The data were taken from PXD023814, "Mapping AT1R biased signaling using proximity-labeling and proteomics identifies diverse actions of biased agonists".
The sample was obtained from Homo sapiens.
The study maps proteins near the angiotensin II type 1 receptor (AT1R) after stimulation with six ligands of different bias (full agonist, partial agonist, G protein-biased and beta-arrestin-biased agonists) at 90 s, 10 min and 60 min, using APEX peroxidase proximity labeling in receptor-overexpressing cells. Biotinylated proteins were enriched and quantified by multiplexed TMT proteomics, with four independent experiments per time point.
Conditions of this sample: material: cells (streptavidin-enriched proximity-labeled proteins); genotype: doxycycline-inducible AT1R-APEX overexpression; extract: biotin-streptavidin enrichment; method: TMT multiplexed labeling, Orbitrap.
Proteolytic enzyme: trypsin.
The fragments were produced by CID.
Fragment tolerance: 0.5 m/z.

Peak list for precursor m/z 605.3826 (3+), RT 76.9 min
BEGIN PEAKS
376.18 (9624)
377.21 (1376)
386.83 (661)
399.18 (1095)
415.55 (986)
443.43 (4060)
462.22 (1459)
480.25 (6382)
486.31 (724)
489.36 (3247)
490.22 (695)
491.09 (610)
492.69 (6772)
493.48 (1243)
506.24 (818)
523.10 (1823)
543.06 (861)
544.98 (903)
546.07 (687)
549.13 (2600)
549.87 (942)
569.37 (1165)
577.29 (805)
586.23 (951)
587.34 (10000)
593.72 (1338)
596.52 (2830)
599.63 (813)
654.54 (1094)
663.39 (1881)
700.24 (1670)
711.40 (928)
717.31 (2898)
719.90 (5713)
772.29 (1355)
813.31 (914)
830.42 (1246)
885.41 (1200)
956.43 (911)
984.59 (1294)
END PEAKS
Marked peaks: 376.18 (y(1)), 489.36 (y(2)), 717.31 (y(4)), 830.42 (y(5)), 772.29 (b(5)), 386.83 (b(5)(2+)), 885.41 (b(6)), 443.43 (b(6)(2+)), 984.59 (b(7)), 492.69 (b(7)(2+)), 549.13 (b(8)(2+)), 663.39 (b(10)(2+)), 719.90 (b(11)(2+)), 654.54 (b(10)-18(2+)), 586.23 (y(8)(2+) or y(3)-17), 599.63 (precursor-18(3+)), 377.21 (y(1) 13C), 490.22 (y(2) 13C)
Best candidate: [+229.1629]-LAMVQLVLNNLK[+229.1629] 99%
Chemical formula: C77[13C]8H150N18[15N]2O20S
Precursor mass error: -0.3 ppm
Share of listed intensity explained: 55%
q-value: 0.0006
From protein: DmX-like protein 1 (DMXL1, Q9Y485)
Taxon: Homo sapiens
Observed mass: 1813.126 Da